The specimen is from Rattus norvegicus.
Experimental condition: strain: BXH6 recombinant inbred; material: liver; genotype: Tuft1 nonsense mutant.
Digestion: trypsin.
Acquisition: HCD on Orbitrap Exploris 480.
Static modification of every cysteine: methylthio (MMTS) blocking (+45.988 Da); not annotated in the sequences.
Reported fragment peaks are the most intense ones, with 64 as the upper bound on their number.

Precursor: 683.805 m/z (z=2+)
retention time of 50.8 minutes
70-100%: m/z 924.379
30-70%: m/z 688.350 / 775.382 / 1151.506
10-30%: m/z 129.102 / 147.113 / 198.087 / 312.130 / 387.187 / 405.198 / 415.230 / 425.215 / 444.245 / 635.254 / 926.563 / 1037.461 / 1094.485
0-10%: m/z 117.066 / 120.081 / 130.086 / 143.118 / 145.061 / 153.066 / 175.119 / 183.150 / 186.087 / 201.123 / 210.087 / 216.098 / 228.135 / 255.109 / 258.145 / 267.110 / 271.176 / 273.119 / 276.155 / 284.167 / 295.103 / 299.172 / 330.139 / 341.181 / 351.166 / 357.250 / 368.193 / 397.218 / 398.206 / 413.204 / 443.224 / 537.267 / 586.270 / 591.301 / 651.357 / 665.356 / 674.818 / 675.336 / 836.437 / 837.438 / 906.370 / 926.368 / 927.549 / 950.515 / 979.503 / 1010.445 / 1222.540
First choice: GSAGGLCSPSVEEK (prob. 0.99)
Elemental formula: C54H91N15O22S2
Calculated monoisotopic mass: 1365.5905 Da
Intensity explained: 70%
Bond coverage: 11 of 13
Species: Rattus norvegicus
Neutral mass: 1365.595 Da
Identified fragments:
- 924.379: y8
- 688.350: y6
- 775.382: y7
- 1151.506: y11
- 1094.485: y10
- 198.087: b3-H2O
- 1037.461: y9
- 425.215: b6-H2O
- 147.113: y1
- 415.230: a6
- 312.130: b5-H2O
- 405.198: y3
- 129.102: y1-H2O
- 387.187: y3-H2O
- 145.061: b2
- 273.119: b4
- 276.155: y2
- 255.109: b4-H2O
- 330.139: b5
- 130.086: y1-NH3
- 228.135: GGL internal
- 186.087: AGG internal
- 258.145: y2-H2O
- 443.224: b6
- 117.066: a2
- 1222.540: y12
- 216.098: b3
- 413.204: PSVE internal
- 299.172: AGGL internal
- 906.370: y8-H2O
- 591.301: y5